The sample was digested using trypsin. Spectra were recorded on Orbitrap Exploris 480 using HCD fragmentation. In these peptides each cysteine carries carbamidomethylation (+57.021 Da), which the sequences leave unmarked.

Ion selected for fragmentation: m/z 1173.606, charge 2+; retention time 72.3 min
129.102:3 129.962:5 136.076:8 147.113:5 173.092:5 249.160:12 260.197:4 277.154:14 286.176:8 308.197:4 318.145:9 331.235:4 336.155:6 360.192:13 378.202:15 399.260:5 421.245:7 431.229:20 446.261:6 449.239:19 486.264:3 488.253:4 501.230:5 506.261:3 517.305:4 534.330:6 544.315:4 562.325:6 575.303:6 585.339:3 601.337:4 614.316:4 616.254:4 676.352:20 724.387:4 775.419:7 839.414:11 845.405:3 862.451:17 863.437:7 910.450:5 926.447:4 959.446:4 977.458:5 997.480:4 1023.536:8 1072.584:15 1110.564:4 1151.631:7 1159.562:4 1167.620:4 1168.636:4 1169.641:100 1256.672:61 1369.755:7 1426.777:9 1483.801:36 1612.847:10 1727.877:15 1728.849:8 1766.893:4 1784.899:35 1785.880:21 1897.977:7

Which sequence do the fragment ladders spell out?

From precursor m/z 1173.606 and charge 2+, the neutral mass comes to 2345.197 Da.

Here is the y series, read from the C-terminus and starting from water plus a proton (19.018):
y1 147.113: +128.095 = K
y2 260.197: +113.084 = L/I
y3 331.235: +71.038 = A
y4 446.261: +115.026 = D
y5 575.303: +129.042 = E
y6 676.352: +101.049 = T
y7 775.419: +99.067 = V
y8 862.451: +87.032 = S
y10 1072.584: +210.133 = a mass that would fit L/I + P
y11 1169.641: +97.057 = P
y12 1256.672: +87.031 = S
y13 1369.755: +113.083 = L/I
y14 1426.777: +57.022 = G
y15 1483.801: +57.024 = G
y16 1612.847: +129.046 = E
y17 1727.877: +115.030 = D
y18 1784.899: +57.022 = G
y19 1897.977: +113.078 = L/I
Last y ion to whole peptide (MH+): 448.23 = a gap that this step does not resolve

The b ions, taken from the N-terminus, build up from a proton (1.007):
b2 277.154: +276.147 = a mass that would fit L/I + Y
b3 378.202: +101.048 = T
b4 449.239: +71.037 = A
b5 562.325: +113.086 = L/I
b? 977.458: +415.133 = a gap that this step does not resolve

That gives {276.147}TALGDEGGLSP{210.133}SVTEDALK; these steps do not settle the rest. L is written for L/I.

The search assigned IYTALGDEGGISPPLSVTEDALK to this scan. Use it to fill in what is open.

IY accounts for the 276.147 gap (calc. 276.147).
PL accounts for the 210.133 gap (calc. 210.137).
Calculated mass 2345.200 Da; observed 2345.197 Da.

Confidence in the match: secure
Ion assignments:
129.102: y1-H2O+
136.076: Y immonium
147.113: y1+
173.092: int(TA)
249.160: a2+
260.197: y2+
277.154: b2+
286.176: int(TAL)
308.197: int(PPL)
318.145: int(YTA-H2O)
331.235: y3+
336.155: int(YTA)
360.192: b3-H2O+
378.202: b3+
421.245: a4+
431.229: b4-H2O+
446.261: y4+
449.239: b4+
534.330: a5+
544.315: b5-H2O+
562.325: b5+
575.303: y5+
601.337: b6-H2O+
676.352: y6+
775.419: y7+
845.405: b8-H2O+
862.451: y8+
959.446: b10-H2O+
977.458: b10+
1072.584: y10+
1151.631: y11-H2O+
1159.562: b12-H2O+
1169.641: y11+
1256.672: y12+
1369.755: y13+
1426.777: y14+
1483.801: y15+
1612.847: y16+
1727.877: y17+
1766.893: y18-H2O+
1784.899: y18+
1897.977: y19+